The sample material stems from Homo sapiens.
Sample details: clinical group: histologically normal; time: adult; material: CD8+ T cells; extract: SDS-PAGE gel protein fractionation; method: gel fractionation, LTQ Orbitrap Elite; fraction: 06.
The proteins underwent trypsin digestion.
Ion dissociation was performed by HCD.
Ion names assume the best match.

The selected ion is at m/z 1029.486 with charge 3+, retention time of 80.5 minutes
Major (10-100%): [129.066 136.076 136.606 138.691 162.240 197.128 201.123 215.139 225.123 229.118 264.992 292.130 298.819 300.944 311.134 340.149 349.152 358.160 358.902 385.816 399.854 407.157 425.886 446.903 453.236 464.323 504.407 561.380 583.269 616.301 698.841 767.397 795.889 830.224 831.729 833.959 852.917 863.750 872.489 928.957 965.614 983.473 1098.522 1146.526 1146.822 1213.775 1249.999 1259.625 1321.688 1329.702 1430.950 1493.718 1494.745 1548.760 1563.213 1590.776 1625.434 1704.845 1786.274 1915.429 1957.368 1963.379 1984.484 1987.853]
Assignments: 795.89 y13^2, 1590.78 y13, 358.16 b3, 340.15 b3-18, 1493.72 y12, 1146.53 y9, 1704.85 y14, 583.27 y4, 225.12 b2-18, 136.08 imm. Y, 1259.63 y10, 1098.52 y18^2, 983.47 y8, 229.12 ID internal, 292.13 YQ internal, 201.12 ID-28 internal, 616.30 b5-18, 407.16 YEN internal, 852.92 y14^2, 698.84 y11^2, 453.24 b4-18, 215.14 a2, 349.15 YQG internal, 129.07 GA internal
Candidates, best first:
- EIDLYQGAAQYENPPHIYALTDNMYR at M+1, probability 90%
Formula: C138H201N35O44S | Cleavages seen: 10 of 25 | Protein's organism: Homo sapiens | Neutral mass: 3085.436 Da (M+1 peak)